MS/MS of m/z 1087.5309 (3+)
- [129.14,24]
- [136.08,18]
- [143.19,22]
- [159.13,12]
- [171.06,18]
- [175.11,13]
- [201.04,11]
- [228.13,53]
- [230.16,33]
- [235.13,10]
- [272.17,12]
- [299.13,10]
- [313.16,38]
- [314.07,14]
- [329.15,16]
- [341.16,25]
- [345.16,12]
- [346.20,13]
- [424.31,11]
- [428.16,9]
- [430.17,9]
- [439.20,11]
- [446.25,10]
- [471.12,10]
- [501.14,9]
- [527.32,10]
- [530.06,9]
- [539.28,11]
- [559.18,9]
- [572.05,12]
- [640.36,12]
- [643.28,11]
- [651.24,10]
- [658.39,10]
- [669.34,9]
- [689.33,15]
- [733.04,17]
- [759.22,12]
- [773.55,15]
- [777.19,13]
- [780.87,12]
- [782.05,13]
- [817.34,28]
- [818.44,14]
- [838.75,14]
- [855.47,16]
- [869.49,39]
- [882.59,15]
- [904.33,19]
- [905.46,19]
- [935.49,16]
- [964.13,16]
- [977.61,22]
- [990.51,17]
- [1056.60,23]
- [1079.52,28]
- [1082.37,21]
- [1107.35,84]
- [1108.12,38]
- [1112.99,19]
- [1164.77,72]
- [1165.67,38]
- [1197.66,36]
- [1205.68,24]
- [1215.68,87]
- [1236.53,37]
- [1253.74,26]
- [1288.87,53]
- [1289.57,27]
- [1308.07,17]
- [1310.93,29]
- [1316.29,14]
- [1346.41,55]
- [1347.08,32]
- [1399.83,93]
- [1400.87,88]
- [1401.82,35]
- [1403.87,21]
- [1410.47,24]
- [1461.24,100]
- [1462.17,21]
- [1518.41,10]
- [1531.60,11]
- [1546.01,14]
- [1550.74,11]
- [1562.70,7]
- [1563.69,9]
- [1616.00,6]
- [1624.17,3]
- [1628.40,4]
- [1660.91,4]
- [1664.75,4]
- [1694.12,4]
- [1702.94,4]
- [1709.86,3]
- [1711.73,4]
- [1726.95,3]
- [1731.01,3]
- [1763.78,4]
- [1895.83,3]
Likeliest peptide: VAGITQDFTDGTTTN[Deamidated]TGRGLDVAISQNGFFR
Certainty: 95%
Precursor error: -1.1 ppm | Intensity explained: 29% | Backbone bonds with an ion: 15 of 30 | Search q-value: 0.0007 | Neutral mass: 3259.571 Da | Residues whose order the peaks leave open: V1-A2, F8-T9, G11-T13, T14-N15, T16-L20, D21-I24, S25-Q26, N27-G28
Annotated peaks:
mz,ion
143.19,a_2
171.06,b_2
175.11,y_1
228.13,b_3
235.13,y_3 2+
341.16,b_4
424.31,b_5-H2O
640.36,y_5
855.47,y_7
869.49,y_16 2+
977.61,y_18 2+
1107.35,y_21 2+
1164.77,y_22 2+
1253.74,y_11
1288.87,y_24 2+
1289.57,b_13-H2O
1346.41,y_25 2+
1410.47,y_26 2+
1546.01,y_29 2+
1562.70,y_14-NH3
1664.75,b_17-NH3

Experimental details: Peptides were generated by digestion with trypsin. For these measurements the instrument was Orbitrap Fusion and fragmentation was done by HCD. The fragment scans are low resolution (about ±0.5 m/z).